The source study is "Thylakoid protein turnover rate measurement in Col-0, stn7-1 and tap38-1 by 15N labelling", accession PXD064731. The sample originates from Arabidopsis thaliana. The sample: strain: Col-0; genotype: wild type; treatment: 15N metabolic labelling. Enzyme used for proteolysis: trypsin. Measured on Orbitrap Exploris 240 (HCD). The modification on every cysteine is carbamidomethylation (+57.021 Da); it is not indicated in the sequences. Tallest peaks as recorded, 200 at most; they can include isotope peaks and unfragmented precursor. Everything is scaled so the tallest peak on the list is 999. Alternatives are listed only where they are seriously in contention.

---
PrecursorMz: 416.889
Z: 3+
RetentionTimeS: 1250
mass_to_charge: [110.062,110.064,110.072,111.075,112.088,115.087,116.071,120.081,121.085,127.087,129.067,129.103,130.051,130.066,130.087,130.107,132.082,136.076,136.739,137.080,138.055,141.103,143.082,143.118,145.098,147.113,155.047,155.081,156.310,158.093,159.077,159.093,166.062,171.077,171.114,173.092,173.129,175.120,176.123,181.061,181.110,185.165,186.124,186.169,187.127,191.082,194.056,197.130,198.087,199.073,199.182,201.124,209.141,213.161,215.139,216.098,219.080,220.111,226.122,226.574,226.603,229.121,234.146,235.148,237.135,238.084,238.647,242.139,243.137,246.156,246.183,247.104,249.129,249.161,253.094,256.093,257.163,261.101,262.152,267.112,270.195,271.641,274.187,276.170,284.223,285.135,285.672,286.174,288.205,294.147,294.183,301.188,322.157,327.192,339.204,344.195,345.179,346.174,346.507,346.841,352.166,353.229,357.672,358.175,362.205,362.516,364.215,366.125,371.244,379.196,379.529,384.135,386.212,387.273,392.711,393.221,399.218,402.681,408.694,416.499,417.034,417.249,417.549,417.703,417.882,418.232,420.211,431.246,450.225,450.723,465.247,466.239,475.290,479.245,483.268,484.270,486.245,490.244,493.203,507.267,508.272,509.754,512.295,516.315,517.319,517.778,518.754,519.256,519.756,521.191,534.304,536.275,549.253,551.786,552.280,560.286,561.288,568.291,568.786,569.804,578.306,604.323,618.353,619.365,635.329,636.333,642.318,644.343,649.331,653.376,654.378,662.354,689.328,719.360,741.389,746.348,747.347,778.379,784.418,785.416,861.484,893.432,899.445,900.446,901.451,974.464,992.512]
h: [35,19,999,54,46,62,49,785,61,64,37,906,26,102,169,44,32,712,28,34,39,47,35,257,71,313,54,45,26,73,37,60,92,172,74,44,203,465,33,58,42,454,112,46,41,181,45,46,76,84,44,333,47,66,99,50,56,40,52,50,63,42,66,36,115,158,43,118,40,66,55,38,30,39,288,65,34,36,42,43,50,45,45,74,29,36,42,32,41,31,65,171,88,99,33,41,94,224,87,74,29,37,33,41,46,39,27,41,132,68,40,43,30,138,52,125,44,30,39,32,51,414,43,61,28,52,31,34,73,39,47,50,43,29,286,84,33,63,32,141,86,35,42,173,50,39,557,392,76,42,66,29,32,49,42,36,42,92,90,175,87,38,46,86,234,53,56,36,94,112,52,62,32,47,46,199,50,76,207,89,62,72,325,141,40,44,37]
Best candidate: IVHDMHELVR
Estimated probability: 99%
Modifications: none
Chemical formula: C54H89N17O15S
Theoretical neutral mass: 1247.6445 Da
Share of listed intensity explained: 31%
Bonds covered: 9 of 9
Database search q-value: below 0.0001
Fragment matches: 175.12 -> y1 +R | 274.19 -> y2 +V | 387.27 -> y3 +L | 516.32 -> y4 +E | 653.38 -> y5 +H | 327.19 -> y5^2 | 784.42 -> y6 +M | 392.71 -> y6^2 | 899.45 -> y7 +D | 450.23 -> y7^2 | 518.75 -> y8^2 +H | 346.17 -> y8^3 | 568.29 -> y9^2 +V | 379.20 -> y9^3 | 213.16 -> b2 +IV | 465.25 -> b4 +HD | 158.09 -> y1-NH3 | 257.16 -> y2-NH3 | 509.75 -> y8-H2O^2 | 358.18 -> b6-H2O^2 | 185.17 -> a2 | 384.14 -> HDM internal | 521.19 -> HDMH internal | 110.07 -> immonium H | 112.09 -> immonium R-NH3 | 111.08 -> immonium H isotope | 176.12 -> y1 isotope | 186.17 -> a2 isotope | 346.51 -> y8^3 isotope | 346.84 -> y8^3 2nd isotope | 379.53 -> y9^3 isotope | 450.72 -> y7^2 isotope | 517.32 -> y4 isotope | 519.26 -> y8^2 isotope | 519.76 -> y8^2 2nd isotope | 654.38 -> y5 isotope | 785.42 -> y6 isotope | 900.45 -> y7 isotope | 901.45 -> y7 2nd isotope